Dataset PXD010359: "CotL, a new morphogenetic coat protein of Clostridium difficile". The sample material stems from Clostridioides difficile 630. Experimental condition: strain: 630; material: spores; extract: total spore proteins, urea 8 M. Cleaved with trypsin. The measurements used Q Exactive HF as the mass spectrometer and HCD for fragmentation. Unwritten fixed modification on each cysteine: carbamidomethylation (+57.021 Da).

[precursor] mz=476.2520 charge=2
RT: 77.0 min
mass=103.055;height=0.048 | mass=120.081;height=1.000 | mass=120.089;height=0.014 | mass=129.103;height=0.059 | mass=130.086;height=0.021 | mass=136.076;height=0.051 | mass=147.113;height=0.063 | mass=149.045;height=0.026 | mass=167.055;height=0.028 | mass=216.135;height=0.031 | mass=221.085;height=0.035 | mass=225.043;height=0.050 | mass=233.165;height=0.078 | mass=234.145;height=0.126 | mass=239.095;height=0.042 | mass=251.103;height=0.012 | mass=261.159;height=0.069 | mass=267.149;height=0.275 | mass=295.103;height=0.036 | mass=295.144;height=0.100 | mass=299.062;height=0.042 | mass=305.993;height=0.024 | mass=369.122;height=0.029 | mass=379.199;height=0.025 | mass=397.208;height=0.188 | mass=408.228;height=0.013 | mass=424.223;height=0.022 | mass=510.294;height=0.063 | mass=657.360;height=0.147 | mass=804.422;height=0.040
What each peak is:
120.081: F immonium
129.103: y1-H2O
130.086: y1-NH3
136.076: Y immonium
147.113: y1
216.135: y2-H2O
233.165: int. FI-CO
234.145: y2
251.103: int. YS
261.159: int. FI
267.149: a2
295.144: b2
379.199: y3-H2O
397.208: y3
408.228: int. FFI
424.223: int. FIY
510.294: y4
657.360: y5
804.422: y6
Proposed sequence: FFFIYSK - 0.99
Mods: none
Chemical formula: C51H66N8O10
Calculated mass: 950.4902 Da
Mass error: -0.8 ppm
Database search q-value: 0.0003
Measured neutral mass: 950.489 Da
Residues the ladder does not order: none